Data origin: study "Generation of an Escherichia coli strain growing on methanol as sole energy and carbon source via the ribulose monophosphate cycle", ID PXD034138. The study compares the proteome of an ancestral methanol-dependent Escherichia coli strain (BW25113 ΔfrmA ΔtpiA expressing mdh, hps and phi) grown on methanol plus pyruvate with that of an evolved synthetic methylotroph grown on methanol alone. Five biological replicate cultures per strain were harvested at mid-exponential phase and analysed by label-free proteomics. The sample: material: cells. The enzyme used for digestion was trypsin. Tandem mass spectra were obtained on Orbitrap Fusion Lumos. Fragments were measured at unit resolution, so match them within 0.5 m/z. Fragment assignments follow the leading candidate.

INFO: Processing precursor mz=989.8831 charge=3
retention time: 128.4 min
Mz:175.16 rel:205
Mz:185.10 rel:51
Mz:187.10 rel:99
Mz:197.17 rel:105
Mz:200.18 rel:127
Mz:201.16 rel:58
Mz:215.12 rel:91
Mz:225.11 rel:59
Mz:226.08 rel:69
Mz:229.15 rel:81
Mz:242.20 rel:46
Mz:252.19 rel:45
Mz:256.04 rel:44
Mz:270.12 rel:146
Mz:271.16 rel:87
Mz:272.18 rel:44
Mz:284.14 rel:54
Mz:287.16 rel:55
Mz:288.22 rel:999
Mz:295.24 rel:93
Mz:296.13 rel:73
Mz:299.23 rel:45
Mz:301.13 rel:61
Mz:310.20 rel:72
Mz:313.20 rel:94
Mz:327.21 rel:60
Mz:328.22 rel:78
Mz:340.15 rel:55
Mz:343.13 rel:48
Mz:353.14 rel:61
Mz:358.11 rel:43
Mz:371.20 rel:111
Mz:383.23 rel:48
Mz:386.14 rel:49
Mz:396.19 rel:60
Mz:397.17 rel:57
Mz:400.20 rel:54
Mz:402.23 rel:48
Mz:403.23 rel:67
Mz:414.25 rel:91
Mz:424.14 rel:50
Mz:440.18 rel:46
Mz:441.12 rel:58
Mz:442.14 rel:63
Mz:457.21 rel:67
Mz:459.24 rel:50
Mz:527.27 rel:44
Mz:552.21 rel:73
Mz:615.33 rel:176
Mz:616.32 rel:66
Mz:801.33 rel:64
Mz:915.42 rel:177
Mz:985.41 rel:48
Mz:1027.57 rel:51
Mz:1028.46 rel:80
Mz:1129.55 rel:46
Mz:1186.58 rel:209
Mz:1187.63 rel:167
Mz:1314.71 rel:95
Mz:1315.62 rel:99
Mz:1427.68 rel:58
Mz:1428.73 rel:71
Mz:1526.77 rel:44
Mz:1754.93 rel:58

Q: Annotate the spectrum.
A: 175.16 y1 | 288.22 y2 | 403.23 y3 | 615.33 y5 | 915.42 y8 | 1028.46 y9 | 1129.55 y10 | 1186.58 y11 | 1314.71 y12 | 1427.68 y13 | 1526.77 y14 | 1754.93 y16 | 200.18 b2 | 313.20 b3 | 414.25 b4 | 527.27 b5 | 985.41 b10 | 270.12 y2-H2O | 386.14 y3-NH3 | 295.24 b3-H2O | 396.19 b4-H2O | 616.32 y5 M+1 | 1187.63 y11 M+1 | 1315.62 y12 M+1

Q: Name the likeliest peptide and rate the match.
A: AKLTLNGDTAVELDVLKGTLGQDVIDIR
Probability correct: 99%